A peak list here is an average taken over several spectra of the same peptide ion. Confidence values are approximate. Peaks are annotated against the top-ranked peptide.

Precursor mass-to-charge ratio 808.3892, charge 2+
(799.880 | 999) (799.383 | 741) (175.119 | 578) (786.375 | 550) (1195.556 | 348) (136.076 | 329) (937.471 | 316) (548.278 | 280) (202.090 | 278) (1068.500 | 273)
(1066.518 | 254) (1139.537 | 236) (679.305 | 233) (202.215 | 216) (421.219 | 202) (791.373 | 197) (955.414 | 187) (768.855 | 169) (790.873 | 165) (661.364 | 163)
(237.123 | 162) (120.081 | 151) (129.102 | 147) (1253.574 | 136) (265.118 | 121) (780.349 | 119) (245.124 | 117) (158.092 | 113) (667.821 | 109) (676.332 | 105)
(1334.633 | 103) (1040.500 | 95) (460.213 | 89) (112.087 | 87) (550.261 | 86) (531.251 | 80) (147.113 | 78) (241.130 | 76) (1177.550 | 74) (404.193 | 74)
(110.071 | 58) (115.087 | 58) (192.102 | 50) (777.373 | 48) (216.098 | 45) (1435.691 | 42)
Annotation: 175.12 -> y1 +R; 548.28 -> y5; 661.36 -> y6 +I; 937.47 -> y8 +EF; 1066.52 -> y9 +E; 1195.56 -> y10 +E; 676.33 -> y11++ +R; 265.12 -> b2 +YT; 421.22 -> b3 +R; 550.26 -> b4 +E; 679.31 -> b5 +E; 955.41 -> b7 +EF; 1068.50 -> b8 +I; 1139.54 -> b9 +A; 1253.57 -> b10 +N; 158.09 -> y1-NH3; 245.12 -> y2-NH3; 460.21 -> y4-NH3; 531.25 -> y5-NH3; 1177.55 -> y10-H2O; 1334.63 -> y11-NH3; 667.82 -> y11-NH3++; 1435.69 -> y12-NH3; 404.19 -> b3-NH3; 237.12 -> a2; 1040.50 -> a8; 799.38 -> prec-H2O++; 799.88 -> prec-NH3++; 216.10 -> internal-NT; 112.09 -> Imm-R-NH3; 120.08 -> Imm-F; 136.08 -> Imm-Y
Candidate: YTREEEFIANTSR
Probability: 99%
Could also be: nothing close
Modifications: none
Elemental formula: C69H106N20O25
Theoretical neutral mass: 1614.7638 Da
Share of listed intensity explained: 76%
Backbone bonds with an ion: 9 of 12

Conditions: Biological source: Escherichia coli. Dissociation method: HCD.